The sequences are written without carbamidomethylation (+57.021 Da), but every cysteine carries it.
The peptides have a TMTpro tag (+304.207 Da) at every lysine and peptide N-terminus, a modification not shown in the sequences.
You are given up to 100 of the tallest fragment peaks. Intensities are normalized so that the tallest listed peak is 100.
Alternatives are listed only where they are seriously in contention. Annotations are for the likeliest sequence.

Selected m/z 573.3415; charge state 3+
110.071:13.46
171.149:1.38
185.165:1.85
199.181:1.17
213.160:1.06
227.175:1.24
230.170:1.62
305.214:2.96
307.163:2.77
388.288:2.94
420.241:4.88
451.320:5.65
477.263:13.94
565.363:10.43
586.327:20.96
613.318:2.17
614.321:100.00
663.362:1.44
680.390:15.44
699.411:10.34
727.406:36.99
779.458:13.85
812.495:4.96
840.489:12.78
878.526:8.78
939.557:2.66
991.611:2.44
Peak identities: 110.071 [imm(H)], 185.165 [int IV-CO], 199.181 [int II-CO], 213.160 [int IV], 227.175 [int II], 305.214 [tag ion], 420.241 [b1], 451.320 [y1], 477.263 [b2], 565.363 [y2], 586.327 [a3], 614.321 [b3], 663.362 [y3-NH3], 680.390 [y3], 699.411 [a4], 727.406 [b4], 779.458 [y4], 812.495 [a5], 840.489 [b5], 878.526 [y5], 939.557 [b6], 991.611 [y6]
Match: N(+0.98)GHIIVVDNK (prob. 99%)
PTMs: deamidation on N1; Molecular formula: C64[13C]14H130N16[15N]4O22; Theoretical neutral mass: 1717.0020 Da; Mass error: +0.4 ppm; Bonds covered: 9 of 9; Observed mass: 1717.003 Da

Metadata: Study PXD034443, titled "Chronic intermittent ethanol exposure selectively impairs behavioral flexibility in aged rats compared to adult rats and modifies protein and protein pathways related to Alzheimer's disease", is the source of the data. The specimen is from Rattus norvegicus. Experimental condition: material: hippocampus; time: aged (70 weeks old at start); tmt mix: ethanol gavage and water gavage rats; fraction: 24. Enzyme: trypsin. The mass spectrometer used for acquisition was Q Exactive HF.